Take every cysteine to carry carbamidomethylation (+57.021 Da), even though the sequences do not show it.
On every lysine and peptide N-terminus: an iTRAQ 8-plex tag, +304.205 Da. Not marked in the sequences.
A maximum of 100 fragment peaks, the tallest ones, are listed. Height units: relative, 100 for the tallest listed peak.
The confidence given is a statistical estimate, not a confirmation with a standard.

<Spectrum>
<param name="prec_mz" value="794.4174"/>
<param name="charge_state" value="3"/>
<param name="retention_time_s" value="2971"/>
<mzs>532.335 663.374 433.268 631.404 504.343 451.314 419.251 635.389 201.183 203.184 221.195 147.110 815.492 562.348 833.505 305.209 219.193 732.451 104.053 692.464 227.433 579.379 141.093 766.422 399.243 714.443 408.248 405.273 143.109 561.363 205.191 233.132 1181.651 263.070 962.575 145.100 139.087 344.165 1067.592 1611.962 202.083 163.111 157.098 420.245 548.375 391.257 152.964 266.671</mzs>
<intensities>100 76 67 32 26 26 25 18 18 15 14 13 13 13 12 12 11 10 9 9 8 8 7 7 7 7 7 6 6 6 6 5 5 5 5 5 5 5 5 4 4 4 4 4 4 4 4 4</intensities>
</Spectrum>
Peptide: NLVTTFSNMDDM[Oxidation]LQK, 0.65; else NLVTTFSNM[Oxidation]DDMLQK, 0.35
Fragment assignments (first sequence): 451.314 [y1] | 579.379 [y2] | 692.464 [y3] | 420.245 [y4^2] | 419.251 [b1] | 532.335 [b2] | 631.404 [b3] | 732.451 [b4] | 833.505 [b5] | 1067.592 [b7] | 1181.651 [b8] | 561.363 [y2-18] | 562.348 [y2-17] | 714.443 [b4-18] | 815.492 [b5-18] | 962.575 [b6-18] | 391.257 [a1] | 504.343 [a2] | 202.083 [SN internal] | 263.070 [DM[Oxidation] internal] | 104.053 [M immonium] | 305.209 [cleaved tag]

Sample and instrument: This sample is of Capra hircus origin. Recorded for this sample: strain: Anhui white goat; material: ovary; itraq mix: prepubertal and pubertal ovaries. Cleavage enzyme: trypsin. Spectrometer: Q Exactive HF.